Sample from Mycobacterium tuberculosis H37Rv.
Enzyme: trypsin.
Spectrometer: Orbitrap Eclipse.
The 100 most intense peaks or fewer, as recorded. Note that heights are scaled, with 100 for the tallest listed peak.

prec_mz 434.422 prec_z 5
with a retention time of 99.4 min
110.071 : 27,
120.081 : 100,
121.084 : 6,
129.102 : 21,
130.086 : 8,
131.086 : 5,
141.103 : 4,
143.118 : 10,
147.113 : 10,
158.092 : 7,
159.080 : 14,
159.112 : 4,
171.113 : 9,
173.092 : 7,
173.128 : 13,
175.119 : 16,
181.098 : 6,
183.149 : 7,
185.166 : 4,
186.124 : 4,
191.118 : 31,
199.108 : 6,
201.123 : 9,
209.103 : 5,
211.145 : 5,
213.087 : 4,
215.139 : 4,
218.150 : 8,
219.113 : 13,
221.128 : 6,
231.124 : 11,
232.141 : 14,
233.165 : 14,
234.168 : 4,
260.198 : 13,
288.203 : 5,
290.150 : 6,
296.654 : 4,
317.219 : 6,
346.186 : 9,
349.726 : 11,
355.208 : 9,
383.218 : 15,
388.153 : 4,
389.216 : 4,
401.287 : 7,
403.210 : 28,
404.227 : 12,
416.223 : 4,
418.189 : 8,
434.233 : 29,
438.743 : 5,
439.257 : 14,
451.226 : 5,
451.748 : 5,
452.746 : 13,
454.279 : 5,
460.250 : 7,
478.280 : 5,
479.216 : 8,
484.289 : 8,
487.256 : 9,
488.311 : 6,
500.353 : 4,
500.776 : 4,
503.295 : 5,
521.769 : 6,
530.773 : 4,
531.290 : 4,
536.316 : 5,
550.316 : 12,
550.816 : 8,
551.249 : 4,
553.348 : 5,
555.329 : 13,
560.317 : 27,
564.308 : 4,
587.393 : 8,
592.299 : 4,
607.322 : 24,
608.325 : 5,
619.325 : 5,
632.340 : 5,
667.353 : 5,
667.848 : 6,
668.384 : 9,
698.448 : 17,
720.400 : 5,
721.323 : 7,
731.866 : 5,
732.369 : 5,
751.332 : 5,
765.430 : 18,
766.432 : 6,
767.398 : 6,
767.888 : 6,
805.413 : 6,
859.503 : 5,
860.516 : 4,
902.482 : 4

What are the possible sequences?
AFAPTFAESSEKHPDVVHAK 0.99

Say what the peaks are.
147.113 -> y1, 218.150 -> y2, 355.208 -> y3, 454.279 -> y4, 553.348 -> y5, 668.384 -> y6, 765.430 -> y7, 383.218 -> y7++, 902.482 -> y8, 451.748 -> y8++, 416.223 -> y11+++, 667.353 -> y12++, 731.866 -> y13++, 767.398 -> y14++, 219.113 -> b2, 290.150 -> b3, 129.102 -> y1-H2O, 130.086 -> y1-NH3, 201.123 -> y2-NH3, 536.316 -> y5-NH3, 191.118 -> a2, 619.325 -> internal-PDVVHA, 110.071 -> imm H, 120.081 -> imm F, 121.084 -> imm F 13C, 732.369 -> y13++ 13C, 766.432 -> y7 13C
Probable second peptide in the scan: HFGHIVNVSSVGVQTR (4+), giving 175.119 -> y1, 404.227 -> y3, 479.216 -> b4, 503.295 -> y4, 560.317 -> y5, 592.299 -> b5, 805.413 -> b7